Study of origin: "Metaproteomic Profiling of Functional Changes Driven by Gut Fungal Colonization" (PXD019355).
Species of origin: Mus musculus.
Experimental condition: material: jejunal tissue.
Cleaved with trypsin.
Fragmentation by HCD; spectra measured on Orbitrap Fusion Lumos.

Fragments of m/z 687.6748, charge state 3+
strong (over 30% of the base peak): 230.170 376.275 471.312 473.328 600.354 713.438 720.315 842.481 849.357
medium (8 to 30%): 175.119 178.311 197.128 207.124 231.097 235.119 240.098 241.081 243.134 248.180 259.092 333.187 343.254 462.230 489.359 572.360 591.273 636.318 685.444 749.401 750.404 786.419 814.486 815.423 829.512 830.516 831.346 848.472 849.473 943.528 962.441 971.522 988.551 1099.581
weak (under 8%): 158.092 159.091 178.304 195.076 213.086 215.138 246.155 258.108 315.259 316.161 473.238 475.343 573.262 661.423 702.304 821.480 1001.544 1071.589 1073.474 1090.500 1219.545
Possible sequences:
- [TMT6plex]-IQELEEQLEEEESAR - 99%
Formula: C83[13C]4H142N21[15N]O35; Theoretical neutral mass: 2060.0112 Da; Precursor mass error: -4.2 ppm; Share of listed intensity explained: 66%; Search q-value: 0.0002; Organism: Mus musculus; Precursor neutral mass: 2060.003 Da; Specificity: one end was not made by the enzyme; Order taken from the database: none
Annotation:
175.119,y1
246.155,y2
333.187,y3
462.230,y4
591.273,y5
720.315,y6
849.357,y7
962.441,y8
1090.500,y9
1219.545,y10
343.254,b1
471.312,b2
600.354,b3
713.438,b4
842.481,b5
971.522,b6
1099.581,b7
158.092,y1-NH3
316.161,y3-NH3
573.262,y5-H2O
702.304,y6-H2O
831.346,y7-H2O
1073.474,y9-NH3
315.259,a1
572.360,a3
685.444,a4
814.486,a5
943.528,a6
1071.589,a7
215.138,internal EL-CO
231.097,internal EE-CO
240.098,internal QE-H2O
241.081,internal EE-H2O
243.134,internal EL
258.108,internal QE
259.092,internal EE
230.170,intact tag